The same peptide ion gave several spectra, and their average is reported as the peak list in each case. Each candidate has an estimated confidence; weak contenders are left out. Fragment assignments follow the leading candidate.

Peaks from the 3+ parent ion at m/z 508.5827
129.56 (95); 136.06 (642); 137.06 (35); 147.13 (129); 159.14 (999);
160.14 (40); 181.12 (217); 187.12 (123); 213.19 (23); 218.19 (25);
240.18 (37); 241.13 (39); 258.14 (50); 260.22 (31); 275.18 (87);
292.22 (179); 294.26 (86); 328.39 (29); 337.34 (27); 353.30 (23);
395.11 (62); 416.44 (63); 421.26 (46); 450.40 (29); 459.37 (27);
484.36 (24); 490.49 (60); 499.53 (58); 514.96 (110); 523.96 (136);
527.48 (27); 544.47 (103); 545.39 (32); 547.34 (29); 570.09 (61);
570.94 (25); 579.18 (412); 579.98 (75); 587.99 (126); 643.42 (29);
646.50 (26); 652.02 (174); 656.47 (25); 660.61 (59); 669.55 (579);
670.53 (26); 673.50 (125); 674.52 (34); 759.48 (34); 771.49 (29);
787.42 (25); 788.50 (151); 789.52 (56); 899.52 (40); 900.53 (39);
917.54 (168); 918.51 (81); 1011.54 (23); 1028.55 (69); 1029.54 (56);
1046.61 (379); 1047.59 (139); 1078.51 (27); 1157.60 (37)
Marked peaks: 147.13 is y1 +K; 260.22 is y2 +I; 416.44 is y3 +R; 544.47 is y4 +Q; 673.50 is y5 +E; 337.34 is y5++; 788.50 is y6 +D; 917.54 is y7 +E; 459.37 is y7++; 1046.61 is y8 +E; 523.96 is y8++; 587.99 is y9++ +Q; 669.55 is y10++ +Y; 187.12 is b2 +SV; 527.48 is y4-NH3; 656.47 is y5-NH3; 771.49 is y6-NH3; 899.52 is y7-H2O; 1028.55 is y8-H2O; 514.96 is y8-H2O++; 1157.60 is y9-NH3; 159.14 is a2; 136.06 is imm. Y; 545.39 is y4 13C; 674.52 is y5 13C; 789.52 is y6 13C; 918.51 is y7 13C; 1047.59 is y8 13C
First choice: SVYQEEDEQRIK
ID confidence: high
Next best: none
PTMs: none; Elemental formula: C64H102N18O25; Calculated monoisotopic mass: 1522.7264 Da; Cleavages seen: 10 of 11

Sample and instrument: The sample analysed here came from Zea mays. The fragments were produced by HCD. Fragment m/z values are accurate only to about 0.5.